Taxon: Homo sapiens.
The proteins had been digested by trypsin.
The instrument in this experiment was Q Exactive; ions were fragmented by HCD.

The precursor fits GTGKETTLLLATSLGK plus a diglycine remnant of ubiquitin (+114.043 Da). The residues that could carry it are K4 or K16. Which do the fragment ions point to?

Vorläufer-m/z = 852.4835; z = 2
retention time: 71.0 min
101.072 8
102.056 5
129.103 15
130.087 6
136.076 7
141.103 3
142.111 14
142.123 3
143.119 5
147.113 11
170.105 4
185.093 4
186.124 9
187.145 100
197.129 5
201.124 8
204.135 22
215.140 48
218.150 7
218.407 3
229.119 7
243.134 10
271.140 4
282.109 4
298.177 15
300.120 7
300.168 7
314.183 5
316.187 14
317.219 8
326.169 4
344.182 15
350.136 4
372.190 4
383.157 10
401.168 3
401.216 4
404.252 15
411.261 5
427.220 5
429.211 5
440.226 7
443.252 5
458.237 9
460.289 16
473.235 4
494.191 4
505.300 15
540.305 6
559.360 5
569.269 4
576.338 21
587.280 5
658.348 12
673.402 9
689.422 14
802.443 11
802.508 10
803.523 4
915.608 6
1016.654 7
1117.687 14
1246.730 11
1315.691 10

The modification is on K4: GTGK(+114.04)ETTLLLATSLGK. A fit to y2 at 204.135, y5 at 505.300 and y6 at 576.338 is obtained with K4 and not with K16.

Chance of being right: 0.99
Interpreted peaks: 147.11 is y1, 204.14 is y2, 317.22 is y3, 404.25 is y4, 505.30 is y5, 576.34 is y6, 689.42 is y7, 802.51 is y8, 1117.69 is y11, 1246.73 is y12, 458.24 is b4, 587.28 is b5, 129.10 is y1-H2O, 130.09 is y1-NH3, 186.12 is y2-H2O, 440.23 is b4-H2O, 569.27 is b5-H2O, 298.18 is int. TTL-H2O, 316.19 is int. TTL, 401.22 is int. TGK(+114.04), 429.21 is int. GK(+114.04)E, 473.24 is int. K(+114.04)ET, 102.06 is imm. E